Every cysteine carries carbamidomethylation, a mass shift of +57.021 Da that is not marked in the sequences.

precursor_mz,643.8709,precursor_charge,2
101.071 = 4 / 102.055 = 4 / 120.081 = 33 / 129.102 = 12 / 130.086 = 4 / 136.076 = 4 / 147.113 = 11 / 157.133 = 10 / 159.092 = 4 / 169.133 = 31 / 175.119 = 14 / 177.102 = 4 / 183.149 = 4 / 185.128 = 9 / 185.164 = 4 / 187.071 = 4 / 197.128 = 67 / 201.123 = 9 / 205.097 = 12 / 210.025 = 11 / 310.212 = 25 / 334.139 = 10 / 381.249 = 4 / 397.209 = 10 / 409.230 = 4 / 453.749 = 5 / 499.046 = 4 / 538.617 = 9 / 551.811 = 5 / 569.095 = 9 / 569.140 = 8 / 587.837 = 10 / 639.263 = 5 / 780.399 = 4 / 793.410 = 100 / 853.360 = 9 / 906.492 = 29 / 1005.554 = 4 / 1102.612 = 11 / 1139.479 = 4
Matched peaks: 175.119 y1 +R; 409.230 y3 +PH; 793.410 y6 +PTW; 397.209 y6^2; 906.492 y7 +L; 453.749 y7^2; 1005.554 y8 +V; 1102.612 y9 +P; 551.811 y9^2; 185.128 b2 +LA; 381.249 b4 +PV; 157.133 a2; 169.133 internal PV-CO; 197.128 internal PV; 310.212 internal PVL; 159.092 Imm-W
Likeliest peptide: LAPVLPTWPHR (99%)
Mods: none; Calculated mass: 1285.7295 Da; Share of listed intensity explained: 64%; Bonds covered: 6 of 10; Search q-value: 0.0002; Taxon: Mus musculus; Neutral mass: 1285.727 Da; Residues whose order the peaks leave open: L1-A2, P6-W8, P9-H10

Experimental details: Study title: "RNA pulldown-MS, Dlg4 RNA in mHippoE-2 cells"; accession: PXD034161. The sample comes from Mus musculus. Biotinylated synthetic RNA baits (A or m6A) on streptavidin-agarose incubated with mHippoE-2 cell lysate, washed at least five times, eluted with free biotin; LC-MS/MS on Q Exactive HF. The sample: strain: mHippoE-2; material: hippocampal cell line lysate; extract: RNA pulldown, streptavidin-agarose, biotin elution. Enzymatic digestion was performed using trypsin. Run on Q Exactive HF.